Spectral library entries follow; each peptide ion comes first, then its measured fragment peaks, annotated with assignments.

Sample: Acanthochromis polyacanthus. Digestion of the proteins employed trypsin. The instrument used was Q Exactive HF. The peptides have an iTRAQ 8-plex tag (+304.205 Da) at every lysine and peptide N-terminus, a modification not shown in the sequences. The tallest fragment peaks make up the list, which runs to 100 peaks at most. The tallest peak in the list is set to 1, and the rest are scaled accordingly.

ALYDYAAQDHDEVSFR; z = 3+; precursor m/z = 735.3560
BEGIN PEAKS
101.072|0.12 "Imm-Q"
102.055|0.03 "Imm-E"
110.072|0.90 "Imm-H"
110.080|0.04
112.088|0.04 "Imm-R-NH3"
124.086|0.02
136.076|1.00 "Imm-Y"
139.087|0.10
141.092|0.03
141.103|0.10
143.100|0.15
145.098|0.02
145.111|0.17
147.108|0.14
149.117|0.08
157.098|0.08
158.092|0.02 "y1-NH3"
159.104|0.03
160.088|0.08
161.111|0.11
162.095|0.04
165.118|0.04
166.102|0.10
175.119|0.35 "y1"
181.097|0.04
199.107|0.02
201.183|0.42
203.185|0.08
205.190|0.13
207.081|0.02
219.194|0.28
221.194|0.08
223.201|0.10
232.144|0.03
235.109|0.09 "int YA"
244.091|0.03 "int QD"
251.103|0.04 "int YD-CO"
253.094|0.04 "int DH"
257.093|0.03
279.098|0.13 "int YD"
299.139|0.03
305.211|0.13 "tag ion"
322.187|0.03 "y2"
323.221|0.02
368.121|0.03 "int DHD"
376.247|0.37 "b1"
392.183|0.05 "int LYD"
409.219|0.12 "y3"
418.296|0.03
451.319|0.16
468.273|0.03
477.264|0.03
489.331|0.24 "b2"
508.289|0.08 "y4"
509.286|0.03
522.354|0.04
637.330|0.20 "y5"
652.391|0.08 "b3"
748.449|0.13
752.357|0.17 "y6"
766.418|0.03
767.422|0.50 "b4"
889.415|0.24 "y7"
903.491|0.04
921.500|0.09
930.481|0.16 "b5"
1001.518|0.09 "b6"
1004.441|0.18 "y8"
1045.606|0.05
1072.559|0.04 "b7"
1114.492|0.03 "y9-H2O"
1115.490|0.03 "y9-H2O M+1"
1132.491|0.09 "y9"
1203.533|0.10 "y10"
1204.555|0.04
1274.573|0.04 "y11"
END PEAKS
How sure: 99%

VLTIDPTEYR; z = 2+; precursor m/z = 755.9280
BEGIN PEAKS
101.071|0.02
110.071|0.02
112.087|0.05 "Imm-R-NH3"
136.076|0.10 "Imm-Y"
139.086|0.15
141.092|0.06
141.103|0.15
143.100|0.25
145.110|0.25
147.108|0.21
149.116|0.16
157.097|0.07
158.092|0.07 "y1-NH3"
159.104|0.04
160.087|0.06
161.110|0.15
162.094|0.06
163.111|0.02
165.118|0.08
166.101|0.06
175.119|0.34 "y1"
181.096|0.02
187.089|0.05
187.144|0.01
188.110|0.04
191.109|0.02
199.107|0.04
201.183|0.62
203.184|0.11
205.190|0.21
219.193|0.36
221.194|0.07
223.200|0.13
257.092|0.02
259.093|0.04
276.169|0.02
288.200|0.01
304.296|0.05
305.210|0.22 "tag ion"
310.141|0.01
321.154|0.06 "y2-NH3"
322.236|0.02
323.222|0.02
338.182|0.26 "y2"
362.230|0.11
376.195|0.03
376.236|0.08
376.286|0.06 "a1"
388.247|0.18
390.299|0.01
403.277|0.04
404.278|0.48 "b1"
406.257|0.12
418.294|0.08
420.235|0.06
434.259|0.01
451.315|0.11
475.313|0.02
517.362|0.12 "b2"
547.334|0.01
548.378|0.02
564.393|0.02
600.401|0.04 "b3-H2O"
618.407|0.04 "b3"
621.298|0.02
647.314|0.02 "y5-H2O"
648.300|0.06 "y5-NH3"
649.295|0.01
665.325|1.00 "y5"
725.396|0.01
773.389|0.02
780.372|0.04
781.387|0.02
807.450|0.01
846.519|0.15 "b5"
893.430|0.02 "y7"
910.433|0.01
994.482|0.07 "y8"
1006.481|0.02
1007.492|0.05
1090.587|0.02
1103.536|0.08
1104.542|0.25
1106.569|0.06
1107.565|0.15 "y9"
1134.588|0.02
1161.562|0.02
1187.582|0.02
1188.601|0.02
1205.618|0.24
1206.627|0.26
1291.624|0.02
1292.653|0.05
1361.684|0.02
1363.712|0.02
1364.689|0.02
1365.701|0.05
1366.724|0.07
1369.735|0.02
1370.726|0.02
END PEAKS
How sure: 90%

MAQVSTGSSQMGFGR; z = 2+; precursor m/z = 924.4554
BEGIN PEAKS
101.071|0.07 "Imm-Q"
112.087|0.08 "Imm-R-NH3"
136.076|0.06
138.055|0.02
139.087|0.21
141.093|0.11
141.104|0.17
143.100|0.32
145.098|0.02
145.110|0.27
147.108|0.29
149.116|0.20
157.097|0.07
158.093|0.10 "y1-NH3"
159.104|0.05
160.088|0.11
161.110|0.17
162.094|0.03
163.098|0.14
163.111|0.02
165.117|0.10
166.101|0.11
172.108|0.02
175.119|0.58 "y1"
177.102|0.02
201.183|0.76
203.183|0.12
205.190|0.24
212.952|0.02
215.114|0.06 "y2-NH3"
219.193|0.40
221.194|0.08
223.201|0.14
232.140|0.10 "y2"
242.113|0.03
274.188|0.02
289.104|0.08
305.210|0.31 "tag ion"
323.219|0.11
362.182|0.03 "y3-NH3"
375.236|0.05
376.244|0.02
379.211|0.02 "y3"
388.245|0.03
404.280|0.03
406.257|0.02
408.256|0.27 "a1"
417.162|0.03
434.252|0.06
436.250|1.00 "b1"
438.249|0.05
479.290|0.10 "a2"
507.288|0.38 "b2"
524.315|0.07
550.243|0.02 "y5-NH3"
567.268|0.10 "y5"
607.351|0.09 "a3"
634.338|0.02
635.346|0.56 "b3"
637.339|0.03
695.324|0.02 "y6"
706.416|0.06 "a4"
734.414|0.23 "b4"
782.359|0.06 "y7"
803.431|0.03 "b5-H2O"
818.396|0.02
821.440|0.08 "b5"
846.402|0.02
893.922|0.03
902.426|0.02
903.420|0.03
915.937|0.03 "precursor-NH3²⁺"
927.411|0.08
1027.469|0.14 "y10"
1114.492|0.40 "y11"
1213.561|0.23 "y12"
1215.550|0.07
1281.622|0.03 "b10"
1323.608|0.04 "y13-H2O"
1324.587|0.08 "y13-NH3"
1325.581|0.08 "y13-NH3 M+1"
1341.618|0.21 "y13"
1412.653|0.44 "y14"
1415.637|0.03
1422.679|0.02
1423.627|0.02
1482.631|0.07
1526.660|0.06
1528.687|0.02
1543.701|0.57
1546.667|0.09
1625.712|0.03
1629.716|0.08
1686.798|0.02
1699.769|0.02
1700.789|0.06
1703.815|0.10
1704.789|0.06
1707.767|0.05
1708.810|0.03
END PEAKS
How sure: 99%

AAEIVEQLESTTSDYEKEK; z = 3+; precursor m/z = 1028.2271
BEGIN PEAKS
101.072|0.04 "Imm-Q"
101.088|0.02
102.055|0.03 "Imm-E"
105.095|0.02
110.072|0.03
129.066|0.02
136.076|0.03 "Imm-Y"
139.087|0.20
141.092|0.04
141.103|0.13
143.100|0.37
145.099|0.02
145.110|0.32
147.108|0.18
149.116|0.22
157.097|0.06
159.103|0.02
160.086|0.02
161.111|0.13
162.094|0.02
163.111|0.02
165.118|0.07
175.118|0.03
185.092|0.03
197.130|0.02
201.183|1.00
203.183|0.16
205.190|0.45
219.194|0.60
221.193|0.10
223.200|0.25
229.117|0.07
240.098|0.07
243.133|0.03
258.107|0.08
272.124|0.06
304.228|0.03
305.209|0.21 "tag ion"
314.169|0.02 "int AEI"
348.250|0.03 "a1"
357.175|0.03 "int VEQ"
371.191|0.02 "int EQL"
375.247|0.02
376.197|0.03
376.246|0.50 "b1"
419.289|0.04 "a2"
447.284|0.20 "b2"
451.314|0.34 "y1"
471.225|0.02
548.335|0.04 "a3"
562.343|0.04 "y2-H2O"
575.328|0.03
576.327|0.49 "b3"
580.357|0.13 "y2"
589.352|0.02
652.884|0.03 "y5²⁺"
661.418|0.06 "a4"
689.411|0.45 "b4"
788.480|0.34 "b5"
898.492|0.02
917.524|0.26 "b6"
979.523|0.02
1000.556|0.04
1012.653|0.04 "y3"
1045.576|0.21 "b7"
1086.563|0.03
1141.689|0.02 "y4"
1158.652|0.10 "b8"
1287.698|0.11 "b9"
1288.680|0.07
1304.740|0.07
1389.692|0.06
1390.216|0.10
1492.715|0.03
1506.798|0.03 "y7"
1507.839|0.03
1607.865|0.03 "y8"
1796.917|0.04
END PEAKS
How sure: 99%

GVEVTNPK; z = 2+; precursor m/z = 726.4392
BEGIN PEAKS
100.051|0.02
101.088|0.02
112.087|0.06
136.076|0.03
139.087|0.15
141.093|0.04
141.103|0.18
143.100|0.23
145.110|0.27
147.108|0.23
149.117|0.14
157.097|0.06
158.093|0.08
159.104|0.04
160.088|0.10
161.111|0.12
162.094|0.04
163.098|0.11
163.112|0.04
165.118|0.08
166.102|0.05
175.119|0.13
186.152|0.02
188.111|0.03
188.152|0.02
201.183|0.95
203.184|0.18
205.190|0.28
215.113|0.07
219.194|0.57
221.194|0.11
223.201|0.16
232.140|1.00
244.167|0.02
304.228|0.02
305.210|0.18 "tag ion"
330.185|0.02
348.196|0.05
362.232|0.22 "b1"
374.232|0.11
376.250|0.03
387.164|0.03
392.241|0.11
404.192|0.04
418.298|0.03
420.235|0.06
433.307|0.09 "a2"
449.266|0.03
451.315|0.13 "y1"
461.300|0.17 "b2"
506.289|0.02
534.232|0.02
547.375|0.02
548.370|0.40 "y2"
562.350|0.02 "a3"
590.344|0.25 "b3"
591.255|0.03
593.321|0.03
608.288|0.05
649.420|0.02
661.429|0.02
662.418|0.05 "y3"
680.350|0.03
689.411|0.14 "b4"
746.455|0.02
763.461|0.07 "y4"
771.346|0.02
772.459|0.04 "b5-H2O"
790.469|0.05 "b5"
815.427|0.03
825.401|0.02
858.375|0.02
862.534|0.05 "y5"
876.505|0.02 "a6"
886.492|0.06 "b6-H2O"
887.480|0.03 "b6-NH3"
900.445|0.05
904.499|0.21 "b6"
991.577|0.04 "y6"
992.595|0.02
1001.551|0.03 "b7"
1018.564|0.03
1019.540|0.04
1034.556|0.02
1059.446|0.12
1128.490|0.02
1129.456|0.02
1130.653|0.04
1146.475|0.42
1147.736|0.20
1148.469|0.04
1148.719|0.12
1149.689|0.07
1219.559|0.07
1232.532|0.05
1233.687|0.05
1304.602|0.02
1306.561|0.06
1307.766|0.04
1310.631|0.04
END PEAKS
How sure: 99%

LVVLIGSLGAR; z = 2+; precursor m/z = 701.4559
BEGIN PEAKS
110.072|0.07
136.076|0.06
139.086|0.11
141.092|0.09
141.103|0.16
143.099|0.39
145.098|0.07
145.111|0.45
147.108|0.24
149.116|0.14
157.097|0.08
158.094|0.06 "y1-NH3"
159.103|0.07
160.088|0.40
161.110|0.44
162.094|0.24
163.098|0.32
165.118|0.09
166.101|0.38
175.119|0.60 "y1"
191.108|0.09
201.183|0.63
203.183|0.08
205.190|0.25
213.607|0.08
219.193|0.53
255.085|0.11
257.093|0.10
259.093|0.09
265.140|0.26
286.149|0.07 "y3-NH3"
305.210|0.38 "tag ion"
376.245|0.08
390.299|0.13 "a1"
405.275|0.07
418.294|1.00 "b1"
428.854|0.14
430.853|0.11
443.157|0.09
446.862|0.08
481.801|0.07
483.326|0.14
487.327|0.08
517.363|0.32 "b2"
538.778|0.12
560.312|0.12 "y6"
569.263|0.11
570.250|0.08
616.427|0.11 "b3"
673.393|0.09 "y7"
729.523|0.11 "b4"
786.479|0.31 "y8"
885.545|0.38 "y9"
984.619|0.60 "y10"
1097.703|0.82
1183.716|0.10
END PEAKS
How sure: 99%